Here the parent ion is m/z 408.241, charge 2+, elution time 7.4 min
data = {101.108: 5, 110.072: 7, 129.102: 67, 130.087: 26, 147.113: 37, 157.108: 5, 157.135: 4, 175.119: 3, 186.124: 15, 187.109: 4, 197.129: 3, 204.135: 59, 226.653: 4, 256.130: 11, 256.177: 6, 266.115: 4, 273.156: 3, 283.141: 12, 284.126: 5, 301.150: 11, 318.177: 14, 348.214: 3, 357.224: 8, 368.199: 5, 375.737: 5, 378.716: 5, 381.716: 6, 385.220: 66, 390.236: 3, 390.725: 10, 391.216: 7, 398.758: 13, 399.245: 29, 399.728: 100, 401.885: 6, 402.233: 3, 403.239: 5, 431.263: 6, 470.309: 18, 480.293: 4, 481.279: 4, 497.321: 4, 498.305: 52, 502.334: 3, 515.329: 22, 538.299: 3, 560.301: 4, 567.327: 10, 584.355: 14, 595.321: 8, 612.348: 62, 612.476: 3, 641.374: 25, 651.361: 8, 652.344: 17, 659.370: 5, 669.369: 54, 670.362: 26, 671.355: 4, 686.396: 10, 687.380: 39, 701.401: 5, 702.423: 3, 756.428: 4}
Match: RVEINGK, 0.99
Modified residues: none
Chemical formula: C34H62N12O11
Calculated mass: 814.4661 Da
Intensity explained: 70%
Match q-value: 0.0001
Species: Methanococcus maripaludis
Observed mass: 814.467 Da
Order taken from the database: none
Explained peaks:
- 101.11: immonium K
- 129.10: y1-H2O
- 130.09: y1-NH3
- 147.11: y1
- 186.12: y2-H2O
- 187.11: y2-NH3
- 204.14: y2
- 256.18: b2
- 301.15: y3-NH3
- 318.18: y3
- 357.22: a3
- 385.22: b3
- 399.73: p-NH3(2+)
- 431.26: y4
- 470.31: a4
- 480.29: b4-H2O
- 481.28: b4-NH3
- 498.31: b4
- 560.30: y5
- 584.36: a5
- 595.32: b5-NH3
- 612.35: b5
- 641.37: a6
- 651.36: b6-H2O
- 652.34: b6-NH3
- 659.37: y6
- 669.37: b6

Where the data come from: The study's record names Nitratidesulfovibrio vulgaris str. Hildenborough and Methanococcus maripaludis S2. Conditions of this sample: treatment: monoculture; material: whole cells; medium: CCMA medium, anaerobic, 37 °C; time: stationary phase. Digested with trypsin. Instrument = Orbitrap Exploris 480; fragmentation = HCD.